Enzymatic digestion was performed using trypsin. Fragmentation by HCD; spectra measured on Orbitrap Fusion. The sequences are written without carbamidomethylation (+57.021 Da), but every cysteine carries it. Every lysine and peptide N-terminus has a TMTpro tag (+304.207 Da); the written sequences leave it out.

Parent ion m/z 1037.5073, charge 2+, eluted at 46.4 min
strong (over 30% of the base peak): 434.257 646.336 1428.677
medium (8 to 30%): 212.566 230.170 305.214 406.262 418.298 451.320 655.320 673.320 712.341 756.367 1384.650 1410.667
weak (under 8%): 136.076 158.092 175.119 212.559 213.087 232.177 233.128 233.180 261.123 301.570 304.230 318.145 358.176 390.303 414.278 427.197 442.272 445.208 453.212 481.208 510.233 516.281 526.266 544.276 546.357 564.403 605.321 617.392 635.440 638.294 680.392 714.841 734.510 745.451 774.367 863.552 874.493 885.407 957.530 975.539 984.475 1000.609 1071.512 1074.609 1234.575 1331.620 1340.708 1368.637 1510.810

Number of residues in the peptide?
15 residues long.

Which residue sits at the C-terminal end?
R, that is, arginine.

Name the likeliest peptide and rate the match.
EPDPPYSVETPYGYR (0.99)

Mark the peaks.
mz,ion
136.076,immonium Y
158.092,y1-NH3
175.119,y1
213.087,PD internal
233.128,PY-CO internal
261.123,PY internal
305.214,intact tag
318.145,PYG internal
358.176,PPY internal
406.262,a1
434.257,b1
445.208,PPYS internal
481.208,PYGY internal
544.276,PPYSV internal
638.294,y5-NH3
646.336,b3
655.320,y5
673.320,PPYSVE internal
714.841,y12^2+
756.367,y6
885.407,y7
984.475,y8
1071.512,y9
1234.575,y10
1331.620,y11
1410.667,y12-H2O
1428.677,y12

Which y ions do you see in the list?
y1, y5, y6, y7, y8, y9, y10, y11 and y12.

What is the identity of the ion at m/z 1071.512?
The signal at m/z 1071.512 corresponds to y9, namely the last 9 residues (SVETPYGYR), charge 1+.

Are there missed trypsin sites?
It has none.